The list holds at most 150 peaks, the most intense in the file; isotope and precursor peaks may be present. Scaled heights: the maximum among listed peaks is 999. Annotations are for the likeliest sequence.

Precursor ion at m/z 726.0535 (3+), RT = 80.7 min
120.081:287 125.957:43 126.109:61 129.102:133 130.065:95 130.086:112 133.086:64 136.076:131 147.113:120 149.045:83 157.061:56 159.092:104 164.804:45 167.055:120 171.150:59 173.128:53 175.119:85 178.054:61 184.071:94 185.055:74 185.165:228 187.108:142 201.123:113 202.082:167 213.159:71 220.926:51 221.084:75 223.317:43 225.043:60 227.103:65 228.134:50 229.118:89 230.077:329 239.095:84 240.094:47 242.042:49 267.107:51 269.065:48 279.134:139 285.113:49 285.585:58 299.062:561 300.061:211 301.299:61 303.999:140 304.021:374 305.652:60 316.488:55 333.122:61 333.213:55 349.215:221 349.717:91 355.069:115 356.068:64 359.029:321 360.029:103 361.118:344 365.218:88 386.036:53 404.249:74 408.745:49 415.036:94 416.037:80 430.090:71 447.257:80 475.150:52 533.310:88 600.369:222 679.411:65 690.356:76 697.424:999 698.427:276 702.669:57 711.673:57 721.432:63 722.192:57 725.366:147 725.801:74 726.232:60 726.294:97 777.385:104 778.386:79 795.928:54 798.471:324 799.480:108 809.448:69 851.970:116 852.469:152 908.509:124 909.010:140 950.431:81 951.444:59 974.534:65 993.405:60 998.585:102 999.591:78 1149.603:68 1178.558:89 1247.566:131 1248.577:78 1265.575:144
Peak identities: 147.11: y1 +K, 333.21: y3 +SV, 404.25: y4 +A, 600.37: y6 +PV, 697.42: y7 +P, 349.22: y7++, 798.47: y8 +T, 998.59: y10 +SL, 1149.60: y11 +E(+21.98), 851.97: y16++, 908.51: y17++ +L, 230.08: b2 +ND, 361.12: b3 +M, 1178.56: b10, 1265.58: b11 +S, 129.10: y1-H2O, 130.09: y1-NH3, 679.41: y7-H2O, 1247.57: b11-H2O, 202.08: a2, 333.12: a3, 365.22: internal PPVA, 349.72: y7++ 13C, 698.43: y7 13C, 799.48: y8 13C, 852.47: y16++ 13C, 909.01: y17++ 13C, 999.59: y10 13C, 1248.58: b11-H2O 13C
Potential peptides:
1. NDMLLNINVESLTPPVASVK with a sodium ion in place of a proton (+21.982 Da); the site is not settled 0.90
Source protein: Zona pellucida sperm-binding protein 2 (ZP2, Q05996)
Precursor neutral mass: 2175.139 Da

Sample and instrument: organism=Homo sapiens. Digestion enzyme: trypsin. Mass spectrometer: Q Exactive HF. Fragmentation method: HCD.